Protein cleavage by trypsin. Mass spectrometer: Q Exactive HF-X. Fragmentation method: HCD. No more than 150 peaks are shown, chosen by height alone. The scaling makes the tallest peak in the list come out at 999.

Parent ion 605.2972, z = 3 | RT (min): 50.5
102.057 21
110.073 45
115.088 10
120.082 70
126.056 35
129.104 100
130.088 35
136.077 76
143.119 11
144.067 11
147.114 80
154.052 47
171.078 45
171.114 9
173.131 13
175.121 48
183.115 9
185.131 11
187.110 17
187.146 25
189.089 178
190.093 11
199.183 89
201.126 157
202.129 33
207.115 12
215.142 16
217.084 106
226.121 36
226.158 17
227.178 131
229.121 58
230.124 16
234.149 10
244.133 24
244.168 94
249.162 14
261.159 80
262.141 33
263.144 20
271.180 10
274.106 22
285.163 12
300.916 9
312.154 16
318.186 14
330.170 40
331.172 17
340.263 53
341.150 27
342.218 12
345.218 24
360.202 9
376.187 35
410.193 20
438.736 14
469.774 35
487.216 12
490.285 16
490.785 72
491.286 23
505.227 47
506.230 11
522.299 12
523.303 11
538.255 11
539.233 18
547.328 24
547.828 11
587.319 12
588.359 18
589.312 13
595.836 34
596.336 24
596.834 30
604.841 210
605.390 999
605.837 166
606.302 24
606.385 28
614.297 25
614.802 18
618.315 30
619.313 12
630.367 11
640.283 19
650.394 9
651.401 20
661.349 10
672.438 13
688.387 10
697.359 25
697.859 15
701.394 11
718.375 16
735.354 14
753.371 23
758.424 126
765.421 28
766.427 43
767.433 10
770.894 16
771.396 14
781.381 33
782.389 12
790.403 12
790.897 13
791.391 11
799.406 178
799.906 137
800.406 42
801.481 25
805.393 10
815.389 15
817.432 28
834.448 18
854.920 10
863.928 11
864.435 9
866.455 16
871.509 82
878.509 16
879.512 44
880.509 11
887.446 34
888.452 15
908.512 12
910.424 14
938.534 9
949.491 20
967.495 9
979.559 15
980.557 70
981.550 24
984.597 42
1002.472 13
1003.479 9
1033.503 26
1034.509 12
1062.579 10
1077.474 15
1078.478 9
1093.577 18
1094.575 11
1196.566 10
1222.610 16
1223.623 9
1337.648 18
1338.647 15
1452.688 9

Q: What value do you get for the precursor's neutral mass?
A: It is 1812.870 Da, since (m/z − 1.00728) × 3 gives that value.

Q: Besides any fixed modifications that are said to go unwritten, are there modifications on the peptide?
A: No reportable modification.

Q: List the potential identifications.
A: SEGFIRDVEYIEDNK
Confidence in the match: 0.99

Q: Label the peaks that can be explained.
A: 102.06 [immonium E] | 120.08 [immonium F] | 129.10 [y1-H2O] | 130.09 [y1-NH3] | 136.08 [immonium Y] | 147.11 [y1] | 189.09 [a2] | 190.09 [a2 iso1] | 217.08 [b2] | 244.13 [y2-NH3] | 261.16 [y2] | 274.11 [b3] | 318.19 [internal GFI] | 376.19 [y3] | 487.22 [y4-H2O] | 505.23 [y4] | 506.23 [y4 iso1] | 618.32 [y5] | 619.31 [y5 iso1] | 697.36 [y11(2+)] | 697.86 [y11(2+) iso1] | 770.89 [y12(2+)] | 771.40 [y12(2+) iso1] | 781.38 [y6] | 782.39 [y6 iso1] | 790.40 [y13-H2O(2+)] | 790.90 [y13-H2O(2+) iso1] | 799.41 [y13(2+)] | 799.91 [y13(2+) iso1] | 800.41 [y13(2+) iso2] | 805.39 [b7] | 854.92 [y14-H2O(2+)] | 863.93 [y14(2+)] | 864.44 [y14(2+) iso1] | 910.42 [y7] | 1033.50 [b9] | 1034.51 [b9 iso1] | 1196.57 [b10]
Probable second peptide in the scan: DLTIDKFIDK, 2+, precursor 604.34. Ions: 229.12 [b2] | 262.14 [y2] | 330.17 [b3] | 522.30 [y4] | 650.39 [y5] | 765.42 [y6] | 878.51 [y7] | 979.56 [y8]